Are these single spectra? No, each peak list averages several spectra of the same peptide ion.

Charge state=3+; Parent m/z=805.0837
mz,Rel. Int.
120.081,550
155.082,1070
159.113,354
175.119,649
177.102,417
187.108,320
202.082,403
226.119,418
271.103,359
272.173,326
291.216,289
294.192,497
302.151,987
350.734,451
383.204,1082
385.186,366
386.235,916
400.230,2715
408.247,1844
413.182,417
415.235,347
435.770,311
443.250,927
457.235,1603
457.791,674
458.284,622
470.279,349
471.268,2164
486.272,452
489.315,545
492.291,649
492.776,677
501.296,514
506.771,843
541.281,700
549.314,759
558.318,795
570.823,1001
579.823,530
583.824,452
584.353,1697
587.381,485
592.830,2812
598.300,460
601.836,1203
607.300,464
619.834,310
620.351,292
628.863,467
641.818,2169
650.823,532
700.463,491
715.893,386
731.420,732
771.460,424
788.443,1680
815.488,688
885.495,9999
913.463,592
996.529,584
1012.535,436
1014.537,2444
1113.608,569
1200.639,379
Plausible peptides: {"[+144.1021]-K[+144.1021]TS[+79.9663]LDVSNSVEPGFLAPGAR": "75%", "[+144.1021]-K[+144.1021]T[+79.9663]SLDVSNSVEPGFLAPGAR": "25%"}
Same sequence; the site is what is uncertain.
Source protein: Neuron navigator 1 (Nav1, Q8CH77)
Fragment assignments under the best match: {"F immonium": 120.08, "int PG": 155.08, "int VS-28": 159.11, "y1": 175.12, "int VS": 187.11, "int SN": 202.08, "int APG": 226.12, "b3-98^2": 294.19, "int PGF": 302.15, "b4-98^2": 350.73, "y4-17": 383.20, "y4": 400.23, "b5-98^2": 408.25, "int PGFL": 415.24, "y9^2": 443.25, "b5^2": 457.24, "y5": 471.27, "int PGFLA": 486.27, "b7-98^2": 501.30, "b6^2": 506.77, "b7-18^2": 541.28, "b8-98^2": 558.32, "y6": 584.35, "b3-98": 587.38, "b8-18^2": 598.30, "b9-98^2": 601.84, "b9-18^2": 641.82, "b9^2": 650.82, "b4-98": 700.46, "b11-98^2": 715.89, "y7": 731.42, "y8": 788.44, "b5-98": 815.49, "y9": 885.50, "b5": 913.46, "y10-18": 996.53, "b6": 1012.54, "y10": 1014.54, "y11": 1113.61, "y12": 1200.64}

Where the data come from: Species sampled: Mus musculus. Ions fragmented via HCD.